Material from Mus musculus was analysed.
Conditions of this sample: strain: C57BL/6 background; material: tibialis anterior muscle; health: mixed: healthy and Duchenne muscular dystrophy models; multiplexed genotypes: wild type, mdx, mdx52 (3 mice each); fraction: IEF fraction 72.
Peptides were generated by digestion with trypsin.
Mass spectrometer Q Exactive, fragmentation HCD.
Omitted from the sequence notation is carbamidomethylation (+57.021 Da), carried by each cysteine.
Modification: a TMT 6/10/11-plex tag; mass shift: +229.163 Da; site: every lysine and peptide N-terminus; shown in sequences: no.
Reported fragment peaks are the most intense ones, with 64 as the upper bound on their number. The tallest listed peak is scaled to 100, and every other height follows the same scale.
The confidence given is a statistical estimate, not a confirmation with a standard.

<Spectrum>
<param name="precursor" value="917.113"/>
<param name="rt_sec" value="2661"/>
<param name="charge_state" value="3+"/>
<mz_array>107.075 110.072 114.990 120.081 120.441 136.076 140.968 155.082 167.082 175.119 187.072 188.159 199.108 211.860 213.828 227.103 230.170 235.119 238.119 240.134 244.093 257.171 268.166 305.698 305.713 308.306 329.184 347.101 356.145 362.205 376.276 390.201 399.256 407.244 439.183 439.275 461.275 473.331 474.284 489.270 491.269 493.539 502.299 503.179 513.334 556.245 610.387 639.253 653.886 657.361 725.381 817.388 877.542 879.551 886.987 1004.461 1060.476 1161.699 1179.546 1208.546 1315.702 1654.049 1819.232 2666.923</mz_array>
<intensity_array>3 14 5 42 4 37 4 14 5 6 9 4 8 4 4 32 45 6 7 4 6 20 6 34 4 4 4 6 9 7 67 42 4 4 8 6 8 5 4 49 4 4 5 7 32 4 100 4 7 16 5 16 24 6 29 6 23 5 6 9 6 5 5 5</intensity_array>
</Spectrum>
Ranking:
#1 CVPACGEGFYPEEM(+15.99)PGLPHK	0.90
PTMs: oxidation on M14 | Chemical formula: C116[13C]8H187N27[15N]2O35S3 | Matched intensity: 77% | Bonds covered: 9 of 19 | Protein match: Proprotein convertase subtilisin/kexin type 6 (Pcsk6, F6XJP7) | Residues: 867-886 | Measured neutral mass: 2748.317 Da
Peak annotations:
imm(H) 110.072
imm(F) 120.081
imm(Y) 136.076
int(PG) 155.082
int(GE) 187.072
int(PE-CO) 199.108
int(PE) 227.103
tag ion 230.170
int(PH) 235.119
int(GEG) 244.093
y(2)++ 257.171
int(VPA) 268.166
y(3)++ 305.698
int(CGE) 347.101
int(PEE) 356.145
a(1) 362.205
y(1) 376.276
b(1) 390.201
y(6)++ 439.275
a(2) 461.275
b(2) 489.270
int(PEEM(+15.99)) 503.179
y(2) 513.334
y(3) 610.387
b(4) 657.361
b(5) 817.388
y(6) 877.542
b(8) 1060.476